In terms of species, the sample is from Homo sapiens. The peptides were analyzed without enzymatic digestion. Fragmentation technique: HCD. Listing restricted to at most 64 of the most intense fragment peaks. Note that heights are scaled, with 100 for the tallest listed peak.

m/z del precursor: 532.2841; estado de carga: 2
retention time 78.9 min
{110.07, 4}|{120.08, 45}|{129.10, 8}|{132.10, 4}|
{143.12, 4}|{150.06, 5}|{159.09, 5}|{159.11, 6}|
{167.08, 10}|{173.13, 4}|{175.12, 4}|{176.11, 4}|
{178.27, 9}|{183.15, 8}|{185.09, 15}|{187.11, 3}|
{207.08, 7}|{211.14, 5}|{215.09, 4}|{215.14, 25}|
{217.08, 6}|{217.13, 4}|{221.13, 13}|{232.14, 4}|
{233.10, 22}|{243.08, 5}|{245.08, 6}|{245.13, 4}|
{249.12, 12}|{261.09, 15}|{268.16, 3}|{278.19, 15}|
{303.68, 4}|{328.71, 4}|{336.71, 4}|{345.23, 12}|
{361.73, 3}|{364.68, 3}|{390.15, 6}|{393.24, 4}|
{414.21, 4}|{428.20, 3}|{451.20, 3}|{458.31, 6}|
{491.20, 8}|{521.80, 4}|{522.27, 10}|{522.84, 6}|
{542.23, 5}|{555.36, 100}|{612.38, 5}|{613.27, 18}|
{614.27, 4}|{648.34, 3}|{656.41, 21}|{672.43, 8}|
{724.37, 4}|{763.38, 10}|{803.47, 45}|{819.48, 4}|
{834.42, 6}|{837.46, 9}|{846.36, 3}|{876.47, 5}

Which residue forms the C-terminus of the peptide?
Arginine (R).

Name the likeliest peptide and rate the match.
  EMFTPILGR: 0.99

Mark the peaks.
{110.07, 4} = ?|{120.08, 45} = imm(F)|{129.10, 8} = ?|{132.10, 4} = ?|
{143.12, 4} = ?|{150.06, 5} = ?|{159.09, 5} = ?|{159.11, 6} = ?|
{167.08, 10} = ?|{173.13, 4} = ?|{175.12, 4} = y1|{176.11, 4} = ?|
{178.27, 9} = ?|{183.15, 8} = PI-CO internal|{185.09, 15} = ?|{187.11, 3} = ?|
{207.08, 7} = ?|{211.14, 5} = PI internal|{215.09, 4} = ?|{215.14, 25} = ?|
{217.08, 6} = ?|{217.13, 4} = ?|{221.13, 13} = FT-CO internal|{232.14, 4} = y2|
{233.10, 22} = a2|{243.08, 5} = b2-H2O|{245.08, 6} = ?|{245.13, 4} = ?|
{249.12, 12} = FT internal|{261.09, 15} = b2|{268.16, 3} = ?|{278.19, 15} = y5(2+)|
{303.68, 4} = ?|{328.71, 4} = y6(2+)|{336.71, 4} = ?|{345.23, 12} = y3|
{361.73, 3} = ?|{364.68, 3} = ?|{390.15, 6} = b3-H2O|{393.24, 4} = y7-H2O(2+)|
{414.21, 4} = ?|{428.20, 3} = ?|{451.20, 3} = ?|{458.31, 6} = y4|
{491.20, 8} = b4-H2O|{521.80, 4} = ?|{522.27, 10} = ?|{522.84, 6} = ?|
{542.23, 5} = ?|{555.36, 100} = y5|{612.38, 5} = ?|{613.27, 18} = ?|
{614.27, 4} = ?|{648.34, 3} = ?|{656.41, 21} = y6|{672.43, 8} = ?|
{724.37, 4} = ?|{763.38, 10} = ?|{803.47, 45} = y7|{819.48, 4} = ?|
{834.42, 6} = ?|{837.46, 9} = ?|{846.36, 3} = ?|{876.47, 5} = ?